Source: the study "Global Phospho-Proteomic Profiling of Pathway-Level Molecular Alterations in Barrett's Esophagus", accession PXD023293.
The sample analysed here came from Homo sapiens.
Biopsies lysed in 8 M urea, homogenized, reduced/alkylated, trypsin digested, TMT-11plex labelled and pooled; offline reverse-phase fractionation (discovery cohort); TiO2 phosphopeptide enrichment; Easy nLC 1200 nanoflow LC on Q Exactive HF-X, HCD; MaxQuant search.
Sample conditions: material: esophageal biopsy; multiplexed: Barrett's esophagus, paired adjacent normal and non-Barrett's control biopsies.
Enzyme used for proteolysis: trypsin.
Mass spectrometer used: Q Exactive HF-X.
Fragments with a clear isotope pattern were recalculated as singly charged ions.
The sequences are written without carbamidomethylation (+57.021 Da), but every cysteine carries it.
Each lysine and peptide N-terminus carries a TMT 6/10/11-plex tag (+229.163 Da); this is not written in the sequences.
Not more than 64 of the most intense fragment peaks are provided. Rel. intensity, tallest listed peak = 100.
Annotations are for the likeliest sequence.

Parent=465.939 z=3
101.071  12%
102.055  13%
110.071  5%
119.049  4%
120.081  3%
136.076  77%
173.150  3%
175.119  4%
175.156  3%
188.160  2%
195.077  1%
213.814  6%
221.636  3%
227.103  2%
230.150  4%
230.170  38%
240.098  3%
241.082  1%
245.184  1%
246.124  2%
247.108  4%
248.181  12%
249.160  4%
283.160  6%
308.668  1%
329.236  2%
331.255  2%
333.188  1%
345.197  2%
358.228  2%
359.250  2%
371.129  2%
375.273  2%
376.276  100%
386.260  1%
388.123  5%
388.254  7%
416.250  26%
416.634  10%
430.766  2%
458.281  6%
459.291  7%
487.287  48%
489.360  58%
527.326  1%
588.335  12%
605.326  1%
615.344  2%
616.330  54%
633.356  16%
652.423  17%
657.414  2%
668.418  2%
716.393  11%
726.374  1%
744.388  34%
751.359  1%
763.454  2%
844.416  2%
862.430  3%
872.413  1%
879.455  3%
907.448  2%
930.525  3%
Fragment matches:
| m/z | ion |
|---|---|
| 376.28 | y1+ +K |
| 489.36 | y2+ +L |
| 245.18 | y2++ |
| 652.42 | y3+ +Y |
| 416.25 | b1+ +W |
| 487.29 | b2+ +A |
| 616.33 | b3+ +E |
| 744.39 | b4+ +Q |
| 907.45 | b5+ +Y |
| 359.25 | y1-NH3+ |
| 763.45 | y4-NH3+ |
| 726.37 | b4-H2O+ |
| 388.25 | a1+ |
| 459.29 | a2+ |
| 588.34 | a3+ |
| 716.39 | a4+ |
| 879.46 | a5+ |
| 101.07 | Imm-Q |
| 102.06 | Imm-E |
| 136.08 | Imm-Y |
| 230.17 | intact tag |
Leading candidate: WAEQYLK
Estimated confidence: firm
Also possible: none found
Modifications: only the fixed ones
Elemental formula: C61[13C]8H104N12[15N]2O16
Calculated mass: 1394.7964 Da
Explained intensity: 78%
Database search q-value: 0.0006
Organism: Homo sapiens
Neutral mass: 1394.795 Da